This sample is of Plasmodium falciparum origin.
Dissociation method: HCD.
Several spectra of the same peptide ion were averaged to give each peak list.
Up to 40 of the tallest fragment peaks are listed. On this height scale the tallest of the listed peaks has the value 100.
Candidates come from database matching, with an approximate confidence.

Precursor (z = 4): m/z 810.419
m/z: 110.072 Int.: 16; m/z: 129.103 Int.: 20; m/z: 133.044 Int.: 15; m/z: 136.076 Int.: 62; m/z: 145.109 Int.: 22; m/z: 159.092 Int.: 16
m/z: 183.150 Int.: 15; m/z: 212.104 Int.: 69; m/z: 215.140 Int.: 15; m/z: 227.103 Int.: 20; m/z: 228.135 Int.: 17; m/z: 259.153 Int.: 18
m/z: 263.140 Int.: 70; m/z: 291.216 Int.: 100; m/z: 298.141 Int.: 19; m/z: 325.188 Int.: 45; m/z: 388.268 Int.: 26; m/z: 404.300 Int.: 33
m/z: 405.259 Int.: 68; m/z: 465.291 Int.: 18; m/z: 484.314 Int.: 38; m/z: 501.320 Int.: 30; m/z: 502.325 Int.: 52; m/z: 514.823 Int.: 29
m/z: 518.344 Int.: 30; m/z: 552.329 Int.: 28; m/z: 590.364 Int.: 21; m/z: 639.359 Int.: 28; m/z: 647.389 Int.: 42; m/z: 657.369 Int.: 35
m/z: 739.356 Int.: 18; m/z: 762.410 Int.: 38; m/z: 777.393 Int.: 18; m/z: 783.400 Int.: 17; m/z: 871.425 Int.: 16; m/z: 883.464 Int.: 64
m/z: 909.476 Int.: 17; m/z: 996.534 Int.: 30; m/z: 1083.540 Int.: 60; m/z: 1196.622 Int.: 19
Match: [+144.1021]-NIPTSPELTC[+57.0215]LNSFPNIISSFDEINK[+144.1021]
Match confidence: 0.90
Mods: an iTRAQ 4-plex tag on the N-terminus, carbamidomethylation on C10 and an iTRAQ 4-plex tag on K26; Calculated mass: 3237.6471 Da; Share of listed intensity explained: 62%; Cleavages seen: 12 of 25; Residues whose order the peaks leave open: I2-S5, P6-E7, T9-I17
Ion assignments:
291.22	y1
212.10	internal PN
405.26	y2
883.46	b7
1083.54	y8
325.19	internal PNI
647.39	y4
762.41	y5
657.37	b5
518.34	y3
996.53	b8
501.32	y3-NH3
639.36	b5-H2O
552.33	b4-H2O
145.11	cleaved tag
227.10	internal PE
1196.62	y9
259.15	b1
228.14	internal LN
909.48	y6
133.04	Imm-C(cam)
215.14	internal LT